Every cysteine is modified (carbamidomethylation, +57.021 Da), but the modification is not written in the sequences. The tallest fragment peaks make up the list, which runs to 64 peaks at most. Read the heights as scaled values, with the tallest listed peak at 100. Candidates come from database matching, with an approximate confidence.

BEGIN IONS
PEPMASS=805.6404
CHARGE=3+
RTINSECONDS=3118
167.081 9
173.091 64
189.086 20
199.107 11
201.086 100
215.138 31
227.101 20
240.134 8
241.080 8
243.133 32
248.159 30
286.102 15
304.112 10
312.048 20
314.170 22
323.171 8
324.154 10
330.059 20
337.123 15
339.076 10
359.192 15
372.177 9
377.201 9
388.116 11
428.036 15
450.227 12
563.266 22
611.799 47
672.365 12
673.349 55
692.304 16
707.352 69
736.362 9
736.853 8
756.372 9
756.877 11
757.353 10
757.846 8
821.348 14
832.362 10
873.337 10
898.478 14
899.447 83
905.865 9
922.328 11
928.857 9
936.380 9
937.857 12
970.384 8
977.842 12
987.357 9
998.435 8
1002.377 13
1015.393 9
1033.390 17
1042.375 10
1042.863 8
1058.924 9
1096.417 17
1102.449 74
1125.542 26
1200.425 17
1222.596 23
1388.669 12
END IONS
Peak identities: 248.159: y2+ +TK, 377.201: y3+ +E, 563.266: y5+ +GE, 692.304: y6+ +E, 821.348: y7+ +E, 936.380: y8+ +D, 1200.425: y10+ +PS(ph), 922.328: y15++, 201.086: b2+ +AE, 314.170: b3+ +L, 359.192: y3-H2O+, 1102.449: y10-H3PO4+, 873.337: y15-H3PO4++, 937.857: y16-H3PO4++, 977.842: y16-H2O++, 1002.377: y17-H3PO4++, 1042.375: y17-H2O++, 1042.863: y17-NH3++, 1058.924: y18-H3PO4++, 173.091: a2+, 372.177: internal ELE
Candidate: AELEEM(ox)EETHPS(ph)DEEGEETK
Reliability: 99%
Next best: n/a
Error: +0.1 ppm
Bonds covered: 10 of 19
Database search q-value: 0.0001

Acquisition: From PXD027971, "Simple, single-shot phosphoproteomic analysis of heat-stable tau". Species in the dataset: Macaca mulatta and Rattus norvegicus. The peptides come from proteins digested with trypsin. MS/MS acquired on Q Exactive.